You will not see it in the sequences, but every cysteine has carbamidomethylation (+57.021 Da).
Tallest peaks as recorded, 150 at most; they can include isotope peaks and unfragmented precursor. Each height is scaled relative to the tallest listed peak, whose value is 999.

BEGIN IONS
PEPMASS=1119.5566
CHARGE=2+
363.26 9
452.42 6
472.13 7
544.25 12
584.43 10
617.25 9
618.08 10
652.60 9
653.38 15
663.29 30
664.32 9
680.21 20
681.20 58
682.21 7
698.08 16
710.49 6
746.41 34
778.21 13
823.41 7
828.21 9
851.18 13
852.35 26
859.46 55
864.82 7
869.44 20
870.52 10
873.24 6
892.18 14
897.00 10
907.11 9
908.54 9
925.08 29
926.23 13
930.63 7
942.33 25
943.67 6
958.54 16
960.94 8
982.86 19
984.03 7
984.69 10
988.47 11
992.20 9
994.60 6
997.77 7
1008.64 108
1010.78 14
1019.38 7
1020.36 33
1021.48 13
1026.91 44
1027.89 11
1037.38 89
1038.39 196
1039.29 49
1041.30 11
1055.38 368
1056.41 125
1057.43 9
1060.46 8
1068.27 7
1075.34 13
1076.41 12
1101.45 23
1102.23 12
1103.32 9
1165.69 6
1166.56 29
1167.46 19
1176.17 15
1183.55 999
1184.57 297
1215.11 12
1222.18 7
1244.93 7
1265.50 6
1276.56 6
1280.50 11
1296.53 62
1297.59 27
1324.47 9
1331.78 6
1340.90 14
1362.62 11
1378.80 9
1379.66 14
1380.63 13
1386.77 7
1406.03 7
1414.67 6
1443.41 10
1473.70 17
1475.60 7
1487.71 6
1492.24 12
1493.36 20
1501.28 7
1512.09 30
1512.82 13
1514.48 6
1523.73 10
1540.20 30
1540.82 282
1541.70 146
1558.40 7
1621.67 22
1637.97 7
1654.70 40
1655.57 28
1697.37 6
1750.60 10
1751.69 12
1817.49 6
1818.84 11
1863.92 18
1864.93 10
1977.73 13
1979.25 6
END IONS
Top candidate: GESFYNPFIPQVLEELNNK (0.99)
Molecular formula: C103H152N24O32 | Calculated mass: 2237.1004 Da | Cleavages seen: 8 of 18 | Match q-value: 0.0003 | Protein match: arginine--tRNA ligase (Os05g0163000, Q0DKH7) | Stretches of unproven order: G1-E2, S3-Y5, P7-F8, P10-V12, E15-K19
What each peak is: 1183.55 = y10; 1055.38 = b9; 1184.57 = y10 13C; 1540.82 = y13; 1038.39 = b9-NH3; 1541.70 = y13 13C; 1056.41 = b9 13C; 1037.38 = b9-H2O; 1296.53 = y11; 681.20 = b6-NH3; 859.46 = y7; 1039.29 = b9-NH3 13C; 1026.91 = y17^2; 1654.70 = y14; 746.41 = y6; 1166.56 = y10-NH3; 925.08 = b8-NH3; 1655.57 = y14 13C; 1297.59 = y11 13C; 942.33 = b8; 1621.67 = b14; 680.21 = b6-H2O; 1167.46 = y10-NH3 13C; 926.23 = b8-NH3 13C; 682.21 = b6-NH3 13C

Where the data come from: The biological source of the sample is Oryza sativa. The sample: material: undifferentiated cultured cells; extract: tryptic digest. Digestion of the proteins employed trypsin. The peptides were measured on LTQ Orbitrap. Fragment masses are of low resolution, good to about 0.5 m/z.